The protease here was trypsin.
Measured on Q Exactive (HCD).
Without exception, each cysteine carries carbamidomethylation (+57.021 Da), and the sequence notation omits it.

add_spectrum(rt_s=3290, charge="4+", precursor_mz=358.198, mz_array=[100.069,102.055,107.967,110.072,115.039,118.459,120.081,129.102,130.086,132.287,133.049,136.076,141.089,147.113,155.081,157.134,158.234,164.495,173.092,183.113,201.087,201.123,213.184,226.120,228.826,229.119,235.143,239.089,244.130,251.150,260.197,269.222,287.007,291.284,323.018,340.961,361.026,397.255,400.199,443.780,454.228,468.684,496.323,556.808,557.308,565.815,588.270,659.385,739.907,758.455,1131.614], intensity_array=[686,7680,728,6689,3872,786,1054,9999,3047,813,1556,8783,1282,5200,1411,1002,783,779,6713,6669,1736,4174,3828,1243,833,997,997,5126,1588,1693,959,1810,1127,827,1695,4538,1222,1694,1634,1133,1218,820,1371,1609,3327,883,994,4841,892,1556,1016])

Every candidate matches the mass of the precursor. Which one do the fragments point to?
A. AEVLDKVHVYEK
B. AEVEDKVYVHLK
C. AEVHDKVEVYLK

B, i.e. AEVEDKVYVHLK.

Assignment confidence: 0.99
Ion assignments: 102.055: E immonium, 110.072: H immonium, 129.102: y1-H2O, 130.086: y1-NH3, 136.076: Y immonium, 147.113: y1, 173.092: a2, 201.087: b2, 260.197: y2, 397.255: y3, 400.199: internal YVH, 443.780: y7²⁺, 496.323: y4, 556.808: y9-H2O²⁺, 557.308: y9-NH3²⁺, 565.815: y9²⁺, 659.385: y5, 758.455: y6